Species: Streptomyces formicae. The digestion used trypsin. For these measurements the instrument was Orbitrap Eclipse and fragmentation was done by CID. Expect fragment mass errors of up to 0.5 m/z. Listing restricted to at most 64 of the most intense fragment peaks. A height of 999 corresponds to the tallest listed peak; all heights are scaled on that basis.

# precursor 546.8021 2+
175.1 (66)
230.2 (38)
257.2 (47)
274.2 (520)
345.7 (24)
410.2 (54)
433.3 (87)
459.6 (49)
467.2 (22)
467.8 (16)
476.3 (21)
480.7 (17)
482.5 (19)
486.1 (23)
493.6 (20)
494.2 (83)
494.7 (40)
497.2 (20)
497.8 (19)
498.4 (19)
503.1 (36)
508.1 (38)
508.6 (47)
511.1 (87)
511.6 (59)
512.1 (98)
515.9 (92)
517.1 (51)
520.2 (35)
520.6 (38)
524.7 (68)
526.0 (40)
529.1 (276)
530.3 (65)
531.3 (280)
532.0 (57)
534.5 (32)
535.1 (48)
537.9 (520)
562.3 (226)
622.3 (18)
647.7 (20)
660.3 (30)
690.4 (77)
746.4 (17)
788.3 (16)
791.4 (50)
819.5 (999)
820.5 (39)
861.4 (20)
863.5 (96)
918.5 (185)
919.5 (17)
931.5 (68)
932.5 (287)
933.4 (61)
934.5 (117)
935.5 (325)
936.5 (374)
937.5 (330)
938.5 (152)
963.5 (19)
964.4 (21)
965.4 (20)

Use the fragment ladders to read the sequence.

A precursor at m/z 546.8021 with charge 2+ means a neutral mass of 1091.590 Da.

y series read C-terminus first; origin at water plus a proton (19.018):
y1 175.1: +156.1 = R
y2 274.2: +99.1 = V
y4 531.3: +257.1 = possibly A + W, or C(+57.02) + P, or E + Q, or R + T (order not shown)
y5 660.3: +129.0 = E
Step from the last y ion to MH+: 432.3 = possibly Q, or A + G, after taking off the terminal +304.21 (order not shown)

The b series goes from the N-terminus, and its starting value is a proton (1.007):
b(n) 433.3: +432.3 = possibly Q, or A + G, after taking off the terminal +304.21 (order not shown)
b(n) 562.3: +129.0 = E
b(n) 690.4: +128.1 = Q
b(n) 819.5: +129.1 = E
b(n) 918.5: +99.0 = V
How far from the last b ion to MH+ minus water? 156.1 = R

Result: [432.3 Da]EQEVR, incomplete where a mass is shown.

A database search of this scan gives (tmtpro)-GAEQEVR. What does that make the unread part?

- (tmtpro)-GA: calculated 432.266, observed 432.3
Its calculated mass is 1091.590 Da, and the precursor gives 1091.590.

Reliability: 0.99
Matched peaks: [(175.1, "y1"), (274.2, "y2"), (433.3, "b2"), (531.3, "y4"), (537.9, "precursor-H2O^2"), (562.3, "b3"), (660.3, "y5"), (690.4, "b4"), (791.4, "a5"), (819.5, "b5"), (820.5, "b5 iso1"), (918.5, "b6"), (919.5, "b6 iso1")]